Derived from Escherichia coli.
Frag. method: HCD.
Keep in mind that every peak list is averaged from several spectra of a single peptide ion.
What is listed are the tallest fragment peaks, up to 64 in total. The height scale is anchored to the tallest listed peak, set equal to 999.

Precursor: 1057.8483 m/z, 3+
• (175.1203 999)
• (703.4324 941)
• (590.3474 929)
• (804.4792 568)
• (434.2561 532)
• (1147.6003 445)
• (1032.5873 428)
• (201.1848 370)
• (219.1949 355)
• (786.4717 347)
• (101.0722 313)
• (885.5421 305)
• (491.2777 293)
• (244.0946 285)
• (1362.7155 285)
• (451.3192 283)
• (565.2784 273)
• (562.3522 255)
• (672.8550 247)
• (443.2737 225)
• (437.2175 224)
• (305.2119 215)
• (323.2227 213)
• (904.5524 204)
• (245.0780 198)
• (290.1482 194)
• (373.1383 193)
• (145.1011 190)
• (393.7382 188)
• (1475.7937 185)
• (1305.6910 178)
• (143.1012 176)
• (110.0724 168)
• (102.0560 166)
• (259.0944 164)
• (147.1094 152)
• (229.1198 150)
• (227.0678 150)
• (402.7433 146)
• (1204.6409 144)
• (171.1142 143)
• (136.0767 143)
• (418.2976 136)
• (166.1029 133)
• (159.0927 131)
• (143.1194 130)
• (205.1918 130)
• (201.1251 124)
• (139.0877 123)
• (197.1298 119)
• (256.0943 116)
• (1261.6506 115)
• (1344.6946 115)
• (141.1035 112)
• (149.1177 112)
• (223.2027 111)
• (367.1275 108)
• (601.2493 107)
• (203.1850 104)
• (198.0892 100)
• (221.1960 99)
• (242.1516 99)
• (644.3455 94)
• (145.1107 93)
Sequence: [+304.2054]-EGVITVEDGTGLQDELDVVEGM[+15.9949]QFDR
Conf.: 0.99
Other candidates: n/a
Elemental formula: C127[13C]7H215N34[15N]O51S
Calculated mass: 3170.5232 Da
Share of listed intensity explained: 62%
Residues whose order the peaks leave open: V6-E7, D8-G9, Q13-M22
Peaks accounted for: 175.1203 y1, 290.1482 y2, 437.2175 y3, 565.2784 y4, 434.2561 b1, 491.2777 b2, 590.3474 b3, 703.4324 b4, 804.4792 b5, 1032.5873 b7, 1204.6409 b9, 1305.6910 b10, 1362.7155 b11, 1475.7937 b12, 786.4717 b5-H2O, 885.5421 b6-H2O, 1344.6946 b11-H2O, 562.3522 a3, 143.1194 int GL-CO, 171.1142 int GL, 201.1251 int TV, 227.0678 int ED-H2O, 229.1198 int VE, 242.1516 int LQ, 244.0946 int QD, 245.0780 int ED, 373.1383 int QDE, 101.0722 Q immonium, 102.0560 E immonium, 305.2119 intact tag